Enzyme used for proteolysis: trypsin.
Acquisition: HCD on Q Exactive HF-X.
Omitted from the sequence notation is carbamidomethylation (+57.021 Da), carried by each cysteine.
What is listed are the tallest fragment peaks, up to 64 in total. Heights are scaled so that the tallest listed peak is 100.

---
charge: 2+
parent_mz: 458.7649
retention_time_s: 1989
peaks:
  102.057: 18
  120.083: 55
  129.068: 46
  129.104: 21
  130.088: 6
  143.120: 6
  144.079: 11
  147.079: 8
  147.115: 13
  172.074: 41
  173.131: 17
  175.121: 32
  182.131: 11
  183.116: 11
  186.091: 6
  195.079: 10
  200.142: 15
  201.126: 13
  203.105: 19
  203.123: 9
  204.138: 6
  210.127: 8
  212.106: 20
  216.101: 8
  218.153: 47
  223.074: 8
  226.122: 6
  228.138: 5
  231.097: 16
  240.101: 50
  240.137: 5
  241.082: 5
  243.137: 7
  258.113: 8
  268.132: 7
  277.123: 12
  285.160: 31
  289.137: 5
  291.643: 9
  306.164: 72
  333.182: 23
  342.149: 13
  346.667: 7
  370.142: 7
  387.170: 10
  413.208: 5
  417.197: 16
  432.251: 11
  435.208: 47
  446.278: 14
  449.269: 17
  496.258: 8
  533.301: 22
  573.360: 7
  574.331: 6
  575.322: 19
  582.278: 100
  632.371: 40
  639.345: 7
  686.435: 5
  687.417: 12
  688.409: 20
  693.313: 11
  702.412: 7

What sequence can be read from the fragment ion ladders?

The precursor, m/z 458.7649 with charge state 2+, has neutral mass 915.515 Da.

From a start of water plus a proton (19.018), the y ions read from the C-terminal end:
y1 147.115: +128.097 = K
y2 218.153: +71.038 = A
y3 333.182: +115.029 = a mass that would fit D
y4 432.251: +99.069 = V
y5 533.301: +101.050 = T
y6 632.371: +99.070 = V
Delta (MH+ - last y): 284.15 = tentatively Q + R, order unknown

Start at 1.007 (a proton) and follow the b series from the N-terminus:
b2 172.074: +171.067 = tentatively G + N, order unknown
b3 285.160: +113.086 = L/I

Putting the steps together: <171.067>LVTV<115.029>AK. This is not a full sequence. Leu and Ile weigh the same, so both are written L.

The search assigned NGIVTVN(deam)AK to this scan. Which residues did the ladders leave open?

NG accounts for the 171.067 gap (calc. 171.064).
N(deam) accounts for the 115.029 gap (calc. 115.027).
Whole peptide: calculated 915.503 Da, measured 915.515.

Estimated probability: 99%
Peak assignments: 147.115 = y1+ | 218.153 = y2+ | 333.182 = y3+ | 432.251 = y4+ | 533.301 = y5+ | 632.371 = y6+ | 172.074 = b2+ | 285.160 = b3+ | 129.104 = y1-H2O+ | 130.088 = y1-NH3+ | 200.142 = y2-H2O+ | 201.126 = y2-NH3+ | 268.132 = b3-NH3+ | 144.079 = a2+